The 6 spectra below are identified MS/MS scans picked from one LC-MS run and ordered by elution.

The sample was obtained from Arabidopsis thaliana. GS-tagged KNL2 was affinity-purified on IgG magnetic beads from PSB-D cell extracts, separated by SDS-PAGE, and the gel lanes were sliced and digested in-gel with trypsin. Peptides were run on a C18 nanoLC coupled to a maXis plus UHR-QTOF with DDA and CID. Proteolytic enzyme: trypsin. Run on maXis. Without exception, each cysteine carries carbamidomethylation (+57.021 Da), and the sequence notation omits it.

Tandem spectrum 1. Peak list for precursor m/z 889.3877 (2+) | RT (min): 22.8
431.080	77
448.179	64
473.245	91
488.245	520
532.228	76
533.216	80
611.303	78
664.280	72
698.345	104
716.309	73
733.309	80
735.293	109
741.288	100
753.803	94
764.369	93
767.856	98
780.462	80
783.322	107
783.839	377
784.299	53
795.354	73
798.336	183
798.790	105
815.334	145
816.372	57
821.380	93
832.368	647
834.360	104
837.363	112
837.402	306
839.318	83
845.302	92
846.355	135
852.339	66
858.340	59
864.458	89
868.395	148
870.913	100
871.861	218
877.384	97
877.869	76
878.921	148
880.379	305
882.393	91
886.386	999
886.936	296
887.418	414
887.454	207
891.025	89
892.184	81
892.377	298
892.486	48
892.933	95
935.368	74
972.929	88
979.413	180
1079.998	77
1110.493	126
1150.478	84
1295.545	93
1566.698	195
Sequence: NPPSSSQTSGTMDPTDR [0.90]
Theoretical neutral mass: 1776.7585 Da
Fragment annotation:
- b(9)+, 886.39
- y(16)++, 832.37
- y(4)+, 488.25
- y(15)++, 783.84
- parent-H2O++, 880.38
- y(8)+, 892.38
- y(15)+, 1566.70
- y(9)+, 979.41
- b(9)-H2O+, 868.40
- y(12)+, 1295.55
- y(10)-NH3++, 532.23
- y(6)-H2O+, 716.31

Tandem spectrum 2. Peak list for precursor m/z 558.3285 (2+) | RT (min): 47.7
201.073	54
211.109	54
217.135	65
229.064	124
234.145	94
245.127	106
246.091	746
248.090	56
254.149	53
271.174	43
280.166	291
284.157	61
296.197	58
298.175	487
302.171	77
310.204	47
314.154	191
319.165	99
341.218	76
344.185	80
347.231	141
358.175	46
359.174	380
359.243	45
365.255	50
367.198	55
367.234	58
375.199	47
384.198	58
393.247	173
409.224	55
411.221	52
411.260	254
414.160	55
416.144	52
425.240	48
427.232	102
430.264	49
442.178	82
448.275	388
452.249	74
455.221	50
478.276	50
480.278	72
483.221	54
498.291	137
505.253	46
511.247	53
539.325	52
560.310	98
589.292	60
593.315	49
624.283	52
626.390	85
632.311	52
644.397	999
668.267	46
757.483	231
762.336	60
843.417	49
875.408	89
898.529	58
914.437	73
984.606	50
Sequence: MNLIPVTISK [0.99]
Theoretical neutral mass: 1114.6420 Da
Fragment annotation:
- y(6)+, 644.40
- b(2)+, 246.09
- int(PVT), 298.18
- y(4)+, 448.28
- b(3)+, 359.17
- int(PVT-H2O), 280.17
- int(IPVT), 411.26
- y(7)+, 757.48
- y(3)+, 347.23
- int(PVTIS), 498.29
- b(2)-NH3+, 229.06
- y(2)+, 234.15
- y(6)-H2O+, 626.39
- int(TIS), 302.17
- int(NLI), 341.22
- y(9)+, 984.61
- y(4)-H2O+, 430.26

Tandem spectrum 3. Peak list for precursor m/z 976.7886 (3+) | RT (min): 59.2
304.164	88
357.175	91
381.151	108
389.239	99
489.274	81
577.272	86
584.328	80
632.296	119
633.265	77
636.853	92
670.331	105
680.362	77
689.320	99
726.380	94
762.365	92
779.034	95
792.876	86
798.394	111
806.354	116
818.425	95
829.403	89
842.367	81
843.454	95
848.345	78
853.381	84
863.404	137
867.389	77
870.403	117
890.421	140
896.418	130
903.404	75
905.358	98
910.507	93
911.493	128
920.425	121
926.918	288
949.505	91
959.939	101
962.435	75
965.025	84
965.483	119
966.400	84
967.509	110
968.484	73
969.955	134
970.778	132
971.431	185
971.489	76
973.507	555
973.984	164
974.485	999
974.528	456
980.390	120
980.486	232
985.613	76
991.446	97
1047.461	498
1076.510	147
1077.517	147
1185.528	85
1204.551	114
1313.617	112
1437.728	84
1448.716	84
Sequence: DQHEASALRDELDMLQEENDSILEK [0.90]
Theoretical neutral mass: 2927.3455 Da
Fragment annotation:
- b(18)-NH3++, 1047.46
- b(16)++, 926.92
- y(9)+, 1076.51
- y(9)+ isotope, 1077.52
- parent-H2O+++, 970.78
- b(14)++, 806.35
- b(3)+, 381.15
- y(3)+, 389.24
- b(17)++, 991.45
- y(7)+, 818.43

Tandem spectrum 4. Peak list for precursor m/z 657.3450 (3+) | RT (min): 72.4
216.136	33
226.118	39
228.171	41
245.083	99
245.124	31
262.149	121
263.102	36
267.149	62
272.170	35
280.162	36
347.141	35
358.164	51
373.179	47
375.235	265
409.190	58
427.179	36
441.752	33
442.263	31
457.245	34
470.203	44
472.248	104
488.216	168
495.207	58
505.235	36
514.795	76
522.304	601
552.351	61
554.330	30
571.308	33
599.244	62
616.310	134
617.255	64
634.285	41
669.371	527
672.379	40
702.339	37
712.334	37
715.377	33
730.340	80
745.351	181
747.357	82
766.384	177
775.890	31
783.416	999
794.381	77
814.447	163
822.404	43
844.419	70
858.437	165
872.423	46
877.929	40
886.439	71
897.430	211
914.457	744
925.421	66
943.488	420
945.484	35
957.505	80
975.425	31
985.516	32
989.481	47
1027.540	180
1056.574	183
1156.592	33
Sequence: VVKPGAFDELMNFFLSR [0.99]
Theoretical neutral mass: 1969.0132 Da
Fragment annotation:
- y(6)+, 783.42
- y(7)+, 914.46
- y(4)+, 522.30
- y(5)+, 669.37
- b(9)+, 943.49
- y(3)+, 375.24
- y(7)-NH3+, 897.43
- b(10)+, 1056.57
- y(8)+, 1027.54
- y(6)-NH3+, 766.38
- int(ELMN), 488.22
- b(8)+, 814.45
- y(2)+, 262.15
- b(9)++, 472.25
- y(15)++, 886.44
- int(PGAFDE), 617.26
- b(6)+, 552.35
- int(NFF), 409.19
- y(14)++, 822.40
- int(VK), 228.17
- y(15)-NH3++, 877.93
- int(PGA), 226.12
- int(FD), 263.10
- y(9)+, 1156.59
- parent++, 985.52
- y(2)-NH3+, 245.12

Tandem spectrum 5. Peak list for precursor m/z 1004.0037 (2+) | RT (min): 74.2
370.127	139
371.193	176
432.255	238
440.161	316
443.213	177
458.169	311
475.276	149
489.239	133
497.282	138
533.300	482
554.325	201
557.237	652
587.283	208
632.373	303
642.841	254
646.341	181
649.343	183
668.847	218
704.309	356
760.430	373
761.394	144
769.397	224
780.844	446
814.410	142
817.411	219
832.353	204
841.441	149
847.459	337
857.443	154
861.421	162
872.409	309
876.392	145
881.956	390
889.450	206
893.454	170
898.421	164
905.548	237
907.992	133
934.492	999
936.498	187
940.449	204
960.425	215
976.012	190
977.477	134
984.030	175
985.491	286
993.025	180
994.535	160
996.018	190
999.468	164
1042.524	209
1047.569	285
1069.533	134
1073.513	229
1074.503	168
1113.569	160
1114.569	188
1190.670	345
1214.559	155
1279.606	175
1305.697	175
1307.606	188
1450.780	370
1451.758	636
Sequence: [-17.0265]-QGMSAVFQQLSSGAVTSGLR [0.99]
Theoretical neutral mass: 2005.9891 Da
Fragment annotation:
- y(10)+, 934.49
- b(6)+, 557.24
- y(5)+, 533.30
- y(8)+, 760.43
- y(14)+, 1450.78
- b(7)+, 704.31
- y(9)+, 847.46
- b(5)-H2O+, 440.16
- b(5)+, 458.17
- y(6)+, 632.37
- y(11)+, 1047.57
- y(4)+, 432.26
- b(10)+, 1073.51
- b(9)+, 960.43
- b(8)+, 832.35

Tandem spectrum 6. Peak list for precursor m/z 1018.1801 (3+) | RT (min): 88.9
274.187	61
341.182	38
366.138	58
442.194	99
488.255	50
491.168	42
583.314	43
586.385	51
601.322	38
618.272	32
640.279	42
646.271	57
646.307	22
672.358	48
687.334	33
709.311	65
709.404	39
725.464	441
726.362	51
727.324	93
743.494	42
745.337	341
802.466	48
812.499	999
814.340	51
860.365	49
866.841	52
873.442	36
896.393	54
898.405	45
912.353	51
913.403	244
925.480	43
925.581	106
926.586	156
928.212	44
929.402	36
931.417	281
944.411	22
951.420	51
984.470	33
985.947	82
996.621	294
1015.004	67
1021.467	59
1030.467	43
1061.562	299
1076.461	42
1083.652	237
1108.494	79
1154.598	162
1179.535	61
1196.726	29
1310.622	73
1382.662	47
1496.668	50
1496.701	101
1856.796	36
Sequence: DSASVADVWPSTSAFDGYLSALSPIQLVR [0.90]
Theoretical neutral mass: 3051.5189 Da
Fragment annotation:
- y(7)+, 812.50
- y(6)+, 725.46
- b(8)+, 745.34
- y(20)++, 1061.56
- y(9)+, 996.62
- b(9)+, 931.42
- b(9)-H2O+, 913.40
- y(10)+, 1083.65
- y(21)++, 1154.60
- y(8)+, 925.58
- b(5)-H2O+, 442.19
- b(8)-H2O+, 727.32
- y(2)+, 274.19
- b(7)+, 646.27
- b(18)+, 1856.80
- a(7)+, 618.27
- y(11)+, 1196.73